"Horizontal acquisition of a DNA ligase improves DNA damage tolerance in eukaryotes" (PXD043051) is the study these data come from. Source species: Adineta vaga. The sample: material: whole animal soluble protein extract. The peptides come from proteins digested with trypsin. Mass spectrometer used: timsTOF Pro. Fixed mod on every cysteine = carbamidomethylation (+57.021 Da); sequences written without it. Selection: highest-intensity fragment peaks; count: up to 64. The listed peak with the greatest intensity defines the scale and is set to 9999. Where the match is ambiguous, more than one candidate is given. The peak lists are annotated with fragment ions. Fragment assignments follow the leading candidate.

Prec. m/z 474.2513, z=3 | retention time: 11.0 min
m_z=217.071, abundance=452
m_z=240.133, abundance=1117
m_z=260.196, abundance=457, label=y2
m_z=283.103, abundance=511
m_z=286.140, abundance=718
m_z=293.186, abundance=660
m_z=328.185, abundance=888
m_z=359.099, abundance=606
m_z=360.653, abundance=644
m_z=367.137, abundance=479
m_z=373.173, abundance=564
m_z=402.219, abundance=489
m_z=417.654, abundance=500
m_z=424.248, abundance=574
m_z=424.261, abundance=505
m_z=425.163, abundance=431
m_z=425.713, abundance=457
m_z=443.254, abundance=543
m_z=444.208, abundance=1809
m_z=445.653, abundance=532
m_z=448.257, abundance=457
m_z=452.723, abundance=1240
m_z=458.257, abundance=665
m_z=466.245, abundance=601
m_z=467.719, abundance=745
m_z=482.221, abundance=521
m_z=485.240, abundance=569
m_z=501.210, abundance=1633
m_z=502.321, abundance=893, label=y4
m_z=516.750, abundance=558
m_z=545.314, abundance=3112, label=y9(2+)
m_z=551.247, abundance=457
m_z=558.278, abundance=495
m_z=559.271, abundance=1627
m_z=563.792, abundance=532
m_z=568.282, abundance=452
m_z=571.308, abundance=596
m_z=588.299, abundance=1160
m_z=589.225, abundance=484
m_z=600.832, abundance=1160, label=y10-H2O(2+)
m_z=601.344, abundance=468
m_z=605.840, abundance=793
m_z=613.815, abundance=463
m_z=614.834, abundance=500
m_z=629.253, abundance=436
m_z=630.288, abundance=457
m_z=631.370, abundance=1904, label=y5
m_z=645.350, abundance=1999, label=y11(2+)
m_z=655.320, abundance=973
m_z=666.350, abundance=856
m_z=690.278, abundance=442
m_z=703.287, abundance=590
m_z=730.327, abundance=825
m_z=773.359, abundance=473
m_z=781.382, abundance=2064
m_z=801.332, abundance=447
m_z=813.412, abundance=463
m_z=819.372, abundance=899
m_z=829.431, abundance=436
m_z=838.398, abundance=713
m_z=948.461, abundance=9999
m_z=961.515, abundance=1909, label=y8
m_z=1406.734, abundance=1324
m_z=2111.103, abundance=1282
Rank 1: MAEKDSKEEILK
Probability: 99%
PTMs: none
Chemical formula: C60H105N15O22S
Mass error: +2.9 ppm
Bond coverage: 6 of 11
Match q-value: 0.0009
Observed mass: 1419.732 Da
Order taken from the database: A2-E3, D5-K7, E9-I10, L11-K12